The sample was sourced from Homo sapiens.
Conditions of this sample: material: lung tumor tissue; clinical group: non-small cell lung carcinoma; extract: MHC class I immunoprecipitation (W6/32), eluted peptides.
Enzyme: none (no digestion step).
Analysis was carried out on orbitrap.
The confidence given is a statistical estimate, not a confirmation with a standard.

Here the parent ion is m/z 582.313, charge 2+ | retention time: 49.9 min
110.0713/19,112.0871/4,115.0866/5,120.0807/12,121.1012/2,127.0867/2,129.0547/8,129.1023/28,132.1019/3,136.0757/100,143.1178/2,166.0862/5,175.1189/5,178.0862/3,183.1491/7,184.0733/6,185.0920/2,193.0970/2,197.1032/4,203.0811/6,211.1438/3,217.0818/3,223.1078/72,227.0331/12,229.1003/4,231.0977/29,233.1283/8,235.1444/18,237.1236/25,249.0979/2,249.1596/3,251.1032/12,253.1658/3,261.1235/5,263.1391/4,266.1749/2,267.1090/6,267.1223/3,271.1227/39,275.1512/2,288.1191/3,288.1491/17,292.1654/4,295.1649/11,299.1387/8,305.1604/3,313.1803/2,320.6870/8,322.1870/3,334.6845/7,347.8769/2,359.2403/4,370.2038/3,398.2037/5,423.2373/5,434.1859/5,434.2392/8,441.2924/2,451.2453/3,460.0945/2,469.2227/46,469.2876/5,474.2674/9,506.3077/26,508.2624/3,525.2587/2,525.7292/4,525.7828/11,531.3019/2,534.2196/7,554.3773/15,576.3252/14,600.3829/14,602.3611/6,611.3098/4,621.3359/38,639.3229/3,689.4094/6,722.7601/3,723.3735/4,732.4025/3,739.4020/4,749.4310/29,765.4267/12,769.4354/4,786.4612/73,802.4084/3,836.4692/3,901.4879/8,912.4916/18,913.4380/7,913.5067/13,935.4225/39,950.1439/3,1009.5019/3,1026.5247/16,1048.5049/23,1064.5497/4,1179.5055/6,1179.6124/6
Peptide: VYDPLSKRW
Estimated probability: 98%
Mods: none
Chemical formula: C55H82N14O14
Bond coverage: 5 of 8
Species: Homo sapiens
Ions assigned:
mz,ion
112.0871,R-NH3 immonium
136.0757,Y immonium
235.1444,a2
263.1391,b2
451.2453,y7^2
576.3252,y4
689.4094,y5
769.4354,y6-NH3
786.4612,y6
901.4879,y7
1064.5497,y8
Likely interfering peptide: SYYKDALRF (2+, m/z 581.80): y1 166.0862, b2 251.1032, y2 322.1870, y4 506.3077, y5 621.3359, y6 749.4310, y7 912.4916